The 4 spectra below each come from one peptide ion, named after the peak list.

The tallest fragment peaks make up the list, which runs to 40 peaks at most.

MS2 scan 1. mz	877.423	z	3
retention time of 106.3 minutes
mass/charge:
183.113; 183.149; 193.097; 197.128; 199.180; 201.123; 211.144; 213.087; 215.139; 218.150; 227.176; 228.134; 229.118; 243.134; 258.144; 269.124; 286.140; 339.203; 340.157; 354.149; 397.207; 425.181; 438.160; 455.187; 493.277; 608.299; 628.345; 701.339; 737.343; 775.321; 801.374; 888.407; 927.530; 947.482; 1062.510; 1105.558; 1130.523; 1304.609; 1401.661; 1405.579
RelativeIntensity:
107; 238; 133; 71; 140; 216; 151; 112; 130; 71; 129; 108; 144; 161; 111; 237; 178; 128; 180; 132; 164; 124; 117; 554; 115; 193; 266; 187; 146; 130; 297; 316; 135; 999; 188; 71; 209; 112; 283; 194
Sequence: DDTKEWLIEVPGNADPLEDQFAK (prob. 0.99)
Mods: none
Intensity explained: 73%
Observed mass: 2629.247 Da
Interpreted peaks:
* 218.150 = y2+
* 183.113 = y3++
* 493.277 = y4+
* 608.299 = y5+
* 737.343 = y6+
* 947.482 = y8+
* 1062.510 = y9+
* 1304.609 = y12+
* 1401.661 = y13+
* 701.339 = y13++
* 775.321 = b6+
* 888.407 = b7+
* 1130.523 = b9+
* 201.123 = y2-NH3+
* 183.149 = PL-CO internal
* 197.128 = VP internal
* 199.180 = LI-CO internal
* 211.144 = PL internal
* 213.087 = DP internal
* 215.139 = IE-CO internal
* 227.176 = LI internal
* 229.118 = EV internal
* 243.134 = IE internal
* 258.144 = KE internal
* 269.124 = PGN internal
* 397.207 = ADPL internal
* 455.187 = PGNAD internal

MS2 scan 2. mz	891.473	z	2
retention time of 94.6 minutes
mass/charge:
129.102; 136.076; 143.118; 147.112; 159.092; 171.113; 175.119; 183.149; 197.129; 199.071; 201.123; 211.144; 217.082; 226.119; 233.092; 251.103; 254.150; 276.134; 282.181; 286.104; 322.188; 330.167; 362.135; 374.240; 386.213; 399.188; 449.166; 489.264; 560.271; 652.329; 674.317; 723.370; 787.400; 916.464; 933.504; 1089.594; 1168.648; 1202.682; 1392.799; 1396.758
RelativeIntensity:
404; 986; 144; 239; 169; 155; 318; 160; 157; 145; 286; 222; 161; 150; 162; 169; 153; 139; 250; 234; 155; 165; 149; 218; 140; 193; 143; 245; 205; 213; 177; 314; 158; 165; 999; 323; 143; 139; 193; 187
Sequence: YSESLLGVPIAYDNIK (prob. 0.99)
Mods: none
Intensity explained: 75%
Observed mass: 1780.931 Da
Interpreted peaks:
* 147.112 = y1+
* 374.240 = y3+
* 489.264 = y4+
* 652.329 = y5+
* 723.370 = y6+
* 933.504 = y8+
* 1089.594 = y10+
* 1202.682 = y11+
* 251.103 = b2+
* 129.102 = y1-H2O+
* 233.092 = b2-H2O+
* 362.135 = b3-H2O+
* 449.166 = b4-H2O+
* 143.118 = LG-CO internal
* 171.113 = LG internal
* 183.149 = PI-CO internal
* 197.129 = VP internal
* 199.071 = SE-H2O internal
* 201.123 = SL internal
* 211.144 = PI internal
* 217.082 = SE internal
* 254.150 = GVP internal
* 282.181 = PIA internal
* 330.167 = ESL internal
* 560.271 = PIAYD internal
* 674.317 = PIAYDN internal
* 136.076 = immonium Y

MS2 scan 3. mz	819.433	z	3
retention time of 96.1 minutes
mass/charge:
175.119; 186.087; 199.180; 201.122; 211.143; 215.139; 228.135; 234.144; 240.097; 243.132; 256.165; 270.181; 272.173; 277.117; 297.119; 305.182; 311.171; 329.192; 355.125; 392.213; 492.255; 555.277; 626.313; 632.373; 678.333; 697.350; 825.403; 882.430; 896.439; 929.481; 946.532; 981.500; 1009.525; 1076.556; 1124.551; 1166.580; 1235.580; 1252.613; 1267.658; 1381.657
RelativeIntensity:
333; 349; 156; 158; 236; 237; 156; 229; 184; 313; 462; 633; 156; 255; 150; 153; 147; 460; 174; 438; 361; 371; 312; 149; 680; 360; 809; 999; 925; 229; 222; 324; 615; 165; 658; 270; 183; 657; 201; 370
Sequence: RPLTSC(cam)TIFLGYTSNLISSGIR (prob. 0.90)
Mods: carbamidomethylation on C6
Intensity explained: 12%
Observed mass: 2455.277 Da
Interpreted peaks:
* 175.119 = y1+
* 632.373 = y6+
* 946.532 = y9+
* 1267.658 = y12+
* 929.481 = b8+
* 1076.556 = b9+
* 697.350 = b6-H2O+
Another precursor seems to contribute: AALEQDLAFWYGPR, 2+, precursor 818.91. Ions: b3+ 256.165, y2+ 272.173, y3+ 329.192, y4+ 492.255, y5+ 678.333, y6+ 825.403, y7+ 896.439, y8+ 1009.525, y9+ 1124.551, y10+ 1252.613, y11+ 1381.657

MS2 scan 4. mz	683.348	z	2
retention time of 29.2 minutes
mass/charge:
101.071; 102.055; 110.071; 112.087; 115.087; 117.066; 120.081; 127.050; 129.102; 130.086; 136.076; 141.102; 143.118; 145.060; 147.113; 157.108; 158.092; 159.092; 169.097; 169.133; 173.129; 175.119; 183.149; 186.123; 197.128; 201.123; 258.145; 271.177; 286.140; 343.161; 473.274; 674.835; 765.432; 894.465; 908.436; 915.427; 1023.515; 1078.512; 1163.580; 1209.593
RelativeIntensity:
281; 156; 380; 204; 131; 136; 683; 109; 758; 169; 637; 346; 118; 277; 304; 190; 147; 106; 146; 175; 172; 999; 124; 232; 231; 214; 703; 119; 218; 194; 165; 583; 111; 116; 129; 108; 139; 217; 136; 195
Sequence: RWEEVQSYIR (prob. 0.99)
Mods: none
Intensity explained: 41%
Observed mass: 1364.681 Da
Interpreted peaks:
* 175.119 = y1+
* 765.432 = y6+
* 894.465 = y7+
* 1023.515 = y8+
* 1209.593 = y9+
* 915.427 = b7+
* 1078.512 = b8+
* 157.108 = y1-H2O+
* 158.092 = y1-NH3+
* 271.177 = y2-NH3+
* 674.835 = precursor-NH3++
* 101.071 = immonium Q
* 102.055 = immonium E
* 112.087 = immonium R-NH3
* 136.076 = immonium Y
* 159.092 = immonium W

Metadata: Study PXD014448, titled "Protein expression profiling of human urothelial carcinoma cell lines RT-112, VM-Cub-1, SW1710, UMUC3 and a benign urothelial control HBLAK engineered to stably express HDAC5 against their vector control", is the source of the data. Derived from Homo sapiens. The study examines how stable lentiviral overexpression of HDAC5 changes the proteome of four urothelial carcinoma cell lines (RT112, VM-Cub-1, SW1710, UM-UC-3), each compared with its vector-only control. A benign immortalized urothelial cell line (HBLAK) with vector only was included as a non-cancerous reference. Peptides were generated by digestion with trypsin. Which instrument and fragmentation? Q Exactive and HCD.